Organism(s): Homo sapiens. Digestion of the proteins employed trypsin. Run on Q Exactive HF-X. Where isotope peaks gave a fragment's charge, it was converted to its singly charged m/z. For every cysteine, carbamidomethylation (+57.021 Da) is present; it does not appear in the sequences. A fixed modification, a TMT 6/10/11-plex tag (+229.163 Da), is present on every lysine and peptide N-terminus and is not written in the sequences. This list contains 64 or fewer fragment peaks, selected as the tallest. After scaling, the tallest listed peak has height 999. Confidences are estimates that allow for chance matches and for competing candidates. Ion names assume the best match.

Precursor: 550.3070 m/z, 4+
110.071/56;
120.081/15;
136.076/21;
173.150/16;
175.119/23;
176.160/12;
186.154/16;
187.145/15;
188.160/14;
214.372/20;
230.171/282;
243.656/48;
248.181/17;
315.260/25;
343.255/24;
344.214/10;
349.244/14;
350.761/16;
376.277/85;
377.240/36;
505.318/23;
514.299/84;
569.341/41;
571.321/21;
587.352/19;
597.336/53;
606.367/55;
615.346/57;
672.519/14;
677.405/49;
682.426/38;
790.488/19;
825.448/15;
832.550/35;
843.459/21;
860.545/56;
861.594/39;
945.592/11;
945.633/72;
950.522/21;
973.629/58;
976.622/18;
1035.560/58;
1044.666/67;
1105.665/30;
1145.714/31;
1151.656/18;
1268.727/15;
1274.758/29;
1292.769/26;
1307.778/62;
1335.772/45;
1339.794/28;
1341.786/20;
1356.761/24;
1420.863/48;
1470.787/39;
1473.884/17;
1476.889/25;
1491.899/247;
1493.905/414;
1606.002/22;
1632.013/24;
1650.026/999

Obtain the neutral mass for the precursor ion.
Using (m/z − 1.00728) × 4, the mass is 2197.199 Da.

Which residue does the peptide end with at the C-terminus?
Lysine [K].

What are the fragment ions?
{"376.277": "y1", "861.594": "y3", "976.622": "y4", "1105.665": "y5", "1268.727": "y6", "1470.787": "y8", "377.240": "b1", "514.299": "b2", "615.346": "b3", "843.459": "b5", "597.336": "b3-H2O", "825.448": "b5-H2O", "349.244": "a1", "587.352": "a3", "110.071": "imm(H)", "120.081": "imm(F)", "136.076": "imm(Y)", "230.171": "cleaved tag"}

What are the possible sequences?
FHTLDSYEDKQK
Estimated confidence: 0.99

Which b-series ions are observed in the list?
b1, b2, b3 and b5.

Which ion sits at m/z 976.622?
m/z 976.622 is y4: the last 4 residues (DKQK), charge 1+.

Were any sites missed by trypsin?
1, on the C-terminal side of K10.

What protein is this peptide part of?
Probable splicing factor YJU2B (YJU2B, P13994), residues 233 to 244.